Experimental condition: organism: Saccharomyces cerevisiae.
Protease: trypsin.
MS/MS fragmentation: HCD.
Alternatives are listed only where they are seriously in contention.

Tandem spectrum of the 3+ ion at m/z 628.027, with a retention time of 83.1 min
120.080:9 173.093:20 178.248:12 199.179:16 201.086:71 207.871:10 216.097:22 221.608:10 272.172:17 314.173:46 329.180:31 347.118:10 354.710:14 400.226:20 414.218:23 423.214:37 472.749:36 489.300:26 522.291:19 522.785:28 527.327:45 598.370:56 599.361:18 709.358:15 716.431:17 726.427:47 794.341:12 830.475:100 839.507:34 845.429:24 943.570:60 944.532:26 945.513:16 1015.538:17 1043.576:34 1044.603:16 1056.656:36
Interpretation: EHRPPIDVVIQAGVVPR
Posterior probability: 99%
Elemental formula: C84H140N26O23; Calculated mass: 1881.0585 Da; Neutral mass: 1881.059 Da
What each peak is:
120.080 9 ?
173.093 20 ?
178.248 12 ?
199.179 16 ?
201.086 71 ?
207.871 10 ?
216.097 22 ?
221.608 10 ?
272.172 17 y2
314.173 46 DVV internal
329.180 31 ?
347.118 10 ?
354.710 14 ?
400.226 20 ?
414.218 23 b7-H2O++
423.214 37 b3
472.749 36 b8++
489.300 26 ?
522.291 19 b9++
522.785 28 ?
527.327 45 y5
598.370 56 y6
599.361 18 ?
709.358 15 ?
716.431 17 ?
726.427 47 y7
794.341 12 ?
830.475 100 ?
839.507 34 y8
845.429 24 b7
943.570 60 ?
944.532 26 ?
945.513 16 ?
1015.538 17 ?
1043.576 34 b9
1044.603 16 ?
1056.656 36 ?